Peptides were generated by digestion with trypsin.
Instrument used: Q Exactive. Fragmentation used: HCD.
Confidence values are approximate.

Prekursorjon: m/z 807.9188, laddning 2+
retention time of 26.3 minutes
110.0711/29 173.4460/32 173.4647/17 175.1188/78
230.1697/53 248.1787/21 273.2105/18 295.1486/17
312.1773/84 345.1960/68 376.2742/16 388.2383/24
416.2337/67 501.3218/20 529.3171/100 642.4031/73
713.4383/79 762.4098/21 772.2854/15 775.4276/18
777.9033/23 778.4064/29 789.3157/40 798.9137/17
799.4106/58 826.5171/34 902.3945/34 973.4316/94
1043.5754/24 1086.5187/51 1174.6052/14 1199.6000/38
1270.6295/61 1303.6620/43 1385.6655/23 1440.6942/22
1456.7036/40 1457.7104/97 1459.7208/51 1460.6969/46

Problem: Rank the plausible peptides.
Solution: (+229.16)-DALIALGC(+57.02)MEHR
Match confidence: very high

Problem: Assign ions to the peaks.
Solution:
m/z 110.0711: imm(H)
m/z 175.1188: y(1)
m/z 230.1697: whole tag
m/z 295.1486: y(2)-NH3
m/z 312.1773: y(2)
m/z 345.1960: b(1)
m/z 388.2383: a(2)
m/z 416.2337: b(2)
m/z 501.3218: a(3)
m/z 529.3171: b(3)
m/z 642.4031: b(4)
m/z 713.4383: b(5)
m/z 772.2854: y(6)-NH3
m/z 789.3157: y(6)
m/z 798.9137: precursor-H2O^2
m/z 799.4106: precursor-NH3^2
m/z 826.5171: b(6)
m/z 902.3945: y(7)
m/z 973.4316: y(8)
m/z 1043.5754: b(8)
m/z 1086.5187: y(9)
m/z 1174.6052: b(9)
m/z 1199.6000: y(10)
m/z 1270.6295: y(11)
m/z 1303.6620: b(10)

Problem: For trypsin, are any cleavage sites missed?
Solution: No.